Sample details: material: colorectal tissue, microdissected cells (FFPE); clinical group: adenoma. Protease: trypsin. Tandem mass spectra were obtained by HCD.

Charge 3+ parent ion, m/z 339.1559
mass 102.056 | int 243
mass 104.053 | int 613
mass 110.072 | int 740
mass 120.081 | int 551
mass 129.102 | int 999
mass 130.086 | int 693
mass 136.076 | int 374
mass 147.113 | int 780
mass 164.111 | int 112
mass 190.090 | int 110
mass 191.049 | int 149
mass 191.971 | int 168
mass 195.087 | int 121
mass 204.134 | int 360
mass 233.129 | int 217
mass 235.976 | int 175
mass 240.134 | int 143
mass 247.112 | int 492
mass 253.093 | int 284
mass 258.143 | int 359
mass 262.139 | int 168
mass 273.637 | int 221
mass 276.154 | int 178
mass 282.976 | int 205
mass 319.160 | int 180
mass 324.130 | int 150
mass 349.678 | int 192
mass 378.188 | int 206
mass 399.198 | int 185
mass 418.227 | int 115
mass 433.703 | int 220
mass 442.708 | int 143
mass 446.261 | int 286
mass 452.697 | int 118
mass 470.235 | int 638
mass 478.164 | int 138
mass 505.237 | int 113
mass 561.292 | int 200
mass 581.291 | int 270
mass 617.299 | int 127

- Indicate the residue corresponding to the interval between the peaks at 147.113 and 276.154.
  The residue mass of glutamate (E) is 129.043, which matches the gap of 129.041.

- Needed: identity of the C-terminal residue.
  It is lysine (K).

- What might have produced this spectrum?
  MEGHDGIEK (almost certain, 99%)

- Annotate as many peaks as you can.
  Imm-E: 102.056
Imm-M: 104.053
Imm-H: 110.072
y1-H2O: 129.102
y1-NH3: 130.086
y1: 147.113
y2-H2O: 258.143
y2: 276.154
EGH internal: 324.130
y6^2: 349.678
y7^2: 378.188
y8-H2O^2: 433.703
y8^2: 442.708
y4: 446.261
y5: 561.292

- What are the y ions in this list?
  y1, y2, y4, y5, y6, y7 and y8.